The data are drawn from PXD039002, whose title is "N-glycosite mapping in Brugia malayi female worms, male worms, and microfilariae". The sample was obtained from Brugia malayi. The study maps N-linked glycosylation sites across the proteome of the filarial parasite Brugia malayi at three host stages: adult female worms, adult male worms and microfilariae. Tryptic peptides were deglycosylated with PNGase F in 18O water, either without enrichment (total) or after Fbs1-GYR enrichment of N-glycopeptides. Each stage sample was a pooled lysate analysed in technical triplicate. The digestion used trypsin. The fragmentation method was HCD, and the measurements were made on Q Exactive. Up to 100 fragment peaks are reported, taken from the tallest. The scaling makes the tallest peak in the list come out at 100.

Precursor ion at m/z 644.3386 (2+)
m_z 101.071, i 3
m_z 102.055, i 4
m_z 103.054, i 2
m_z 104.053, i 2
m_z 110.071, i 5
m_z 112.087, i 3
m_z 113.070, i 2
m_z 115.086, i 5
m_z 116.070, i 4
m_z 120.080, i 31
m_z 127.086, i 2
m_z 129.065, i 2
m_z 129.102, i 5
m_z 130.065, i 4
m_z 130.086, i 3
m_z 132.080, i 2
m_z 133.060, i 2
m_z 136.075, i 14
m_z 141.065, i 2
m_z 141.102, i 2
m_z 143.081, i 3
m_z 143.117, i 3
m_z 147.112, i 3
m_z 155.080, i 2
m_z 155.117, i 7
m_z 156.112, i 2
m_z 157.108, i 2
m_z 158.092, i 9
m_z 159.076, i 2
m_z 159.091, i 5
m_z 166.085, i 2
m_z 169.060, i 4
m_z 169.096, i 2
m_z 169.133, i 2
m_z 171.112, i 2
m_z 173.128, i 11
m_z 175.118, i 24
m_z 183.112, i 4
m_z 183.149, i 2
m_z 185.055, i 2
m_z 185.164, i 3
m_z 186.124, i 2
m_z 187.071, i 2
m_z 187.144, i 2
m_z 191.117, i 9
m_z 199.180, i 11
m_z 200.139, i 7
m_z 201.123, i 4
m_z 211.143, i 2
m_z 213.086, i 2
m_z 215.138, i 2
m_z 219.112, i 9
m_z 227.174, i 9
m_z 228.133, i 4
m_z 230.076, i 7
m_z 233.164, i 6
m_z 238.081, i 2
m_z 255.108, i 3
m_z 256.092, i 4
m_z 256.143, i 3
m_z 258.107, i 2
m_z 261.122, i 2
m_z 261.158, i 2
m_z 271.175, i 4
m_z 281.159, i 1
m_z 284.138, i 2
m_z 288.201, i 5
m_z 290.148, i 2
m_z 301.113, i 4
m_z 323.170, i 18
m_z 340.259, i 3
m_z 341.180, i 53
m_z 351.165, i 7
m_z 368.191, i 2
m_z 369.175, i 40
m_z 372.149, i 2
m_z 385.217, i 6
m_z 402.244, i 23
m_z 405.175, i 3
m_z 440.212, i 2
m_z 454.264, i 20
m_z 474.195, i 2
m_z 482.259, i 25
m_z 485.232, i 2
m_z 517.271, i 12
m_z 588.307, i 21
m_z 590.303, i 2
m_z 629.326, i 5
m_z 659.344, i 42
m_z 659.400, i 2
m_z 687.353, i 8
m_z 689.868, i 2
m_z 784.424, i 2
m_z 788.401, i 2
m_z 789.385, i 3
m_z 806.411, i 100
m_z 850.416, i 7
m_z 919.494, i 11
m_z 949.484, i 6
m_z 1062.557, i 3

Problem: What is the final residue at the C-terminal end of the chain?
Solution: Arginine [R].

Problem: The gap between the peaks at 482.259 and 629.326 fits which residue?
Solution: The step is 147.067; phenylalanine (F) has residue mass 147.068 and matches it.

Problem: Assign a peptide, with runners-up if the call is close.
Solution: (-17.03)-QGSLIFAADNLR (0.99)

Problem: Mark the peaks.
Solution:
m/z 101.071: imm(Q)
m/z 112.087: imm(R-NH3)
m/z 115.086: int AA-CO
m/z 120.080: imm(F)
m/z 141.065: a2
m/z 143.081: int AA
m/z 157.108: y1-H2O
m/z 158.092: y1-NH3
m/z 159.076: int AD-CO
m/z 169.060: b2
m/z 173.128: int SL-CO
m/z 175.118: y1
m/z 183.112: int SL-H2O
m/z 187.071: int AD
m/z 191.117: int FA-CO
m/z 200.139: int NL-CO
m/z 201.123: int SL
m/z 219.112: int FA
m/z 228.133: int NL
m/z 230.076: int DN
m/z 233.164: int IF-CO
m/z 238.081: b3-H2O
m/z 256.092: b3
m/z 258.107: int AAD
m/z 261.158: int IF
m/z 271.175: y2-NH3
m/z 288.201: y2
m/z 290.148: int FAA
m/z 301.113: int ADN
m/z 341.180: a4
m/z 351.165: b4-H2O
m/z 369.175: b4
m/z 372.149: int AADN
m/z 385.217: y3-NH3
m/z 402.244: y3
m/z 405.175: int FAAD
m/z 454.264: a5
m/z 482.259: b5
m/z 517.271: y4
m/z 588.307: y5
m/z 629.326: b6
m/z 659.344: y6
m/z 788.401: y7-H2O
m/z 789.385: y7-NH3
m/z 806.411: y7
m/z 919.494: y8
Probable second peptide in the scan: LLIVYPWTQR/2 at m/z 644.87, with b2 227.174, b3 340.259, y4 590.303, y5 687.353, y6 850.416, y7 949.484